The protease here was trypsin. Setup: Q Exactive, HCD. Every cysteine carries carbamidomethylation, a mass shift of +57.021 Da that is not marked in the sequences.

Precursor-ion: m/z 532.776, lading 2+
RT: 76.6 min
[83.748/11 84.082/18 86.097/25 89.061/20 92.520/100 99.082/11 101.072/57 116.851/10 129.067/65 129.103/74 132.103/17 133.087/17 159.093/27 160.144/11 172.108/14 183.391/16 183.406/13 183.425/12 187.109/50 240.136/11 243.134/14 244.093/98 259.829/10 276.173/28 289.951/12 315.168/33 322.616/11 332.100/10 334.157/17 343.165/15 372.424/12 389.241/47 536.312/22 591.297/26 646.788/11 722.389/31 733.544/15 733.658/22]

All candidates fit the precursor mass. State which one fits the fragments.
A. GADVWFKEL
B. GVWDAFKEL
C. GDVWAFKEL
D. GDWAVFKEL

Best fit: A

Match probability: 0.99
Peak labels: imm K-NH3 (84.082) | imm L/I (86.097) | a2 (101.072) | b2 (129.067) | y1 (132.103) | imm W (159.093) | y2-H2O (243.134) | b3 (244.093) | FK internal (276.173) | a4 (315.168) | WF internal (334.157) | b4 (343.165) | y3 (389.241) | y4 (536.312) | WFKE internal (591.297) | y5 (722.389)